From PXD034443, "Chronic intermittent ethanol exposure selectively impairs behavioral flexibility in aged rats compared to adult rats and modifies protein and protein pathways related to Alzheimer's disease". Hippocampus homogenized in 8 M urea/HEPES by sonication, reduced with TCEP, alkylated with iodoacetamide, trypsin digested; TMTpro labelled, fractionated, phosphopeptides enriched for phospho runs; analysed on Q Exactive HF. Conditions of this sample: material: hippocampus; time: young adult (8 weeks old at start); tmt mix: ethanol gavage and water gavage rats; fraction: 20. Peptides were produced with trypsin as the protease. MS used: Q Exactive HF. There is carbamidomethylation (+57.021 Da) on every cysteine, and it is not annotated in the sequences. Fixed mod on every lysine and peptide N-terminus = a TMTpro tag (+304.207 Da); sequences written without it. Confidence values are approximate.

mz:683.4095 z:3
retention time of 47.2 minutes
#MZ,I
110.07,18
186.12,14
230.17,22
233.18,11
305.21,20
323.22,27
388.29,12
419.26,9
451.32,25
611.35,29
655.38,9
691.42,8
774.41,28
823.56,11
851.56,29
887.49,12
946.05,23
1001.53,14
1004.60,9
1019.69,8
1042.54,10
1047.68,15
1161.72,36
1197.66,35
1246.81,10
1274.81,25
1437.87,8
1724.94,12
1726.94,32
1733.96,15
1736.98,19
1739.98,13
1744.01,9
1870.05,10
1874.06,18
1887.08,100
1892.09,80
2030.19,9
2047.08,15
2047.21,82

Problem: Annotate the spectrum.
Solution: [(451.32, "y1 +K"), (611.35, "y2 +C"), (774.41, "y3 +Y"), (887.49, "y4 +L"), (1001.53, "y5 +N"), (1197.66, "y7 +PV"), (419.26, "b1 +N"), (851.56, "b2 +K"), (1047.68, "b4 +PV"), (1161.72, "b5 +N"), (1274.81, "b6 +L"), (1437.87, "b7 +Y"), (823.56, "a2"), (1019.69, "a4"), (1246.81, "a6"), (305.21, "intact tag")]

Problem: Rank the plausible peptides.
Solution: NKPVNLYCK - 99%

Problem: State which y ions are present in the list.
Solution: y1, y2, y3, y4, y5 and y7.

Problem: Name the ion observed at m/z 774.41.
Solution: The m/z 774.41 peak is y3, meaning the last 3 residues (YCK), charge 1+.

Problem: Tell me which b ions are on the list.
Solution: b1, b2, b4, b5, b6 and b7.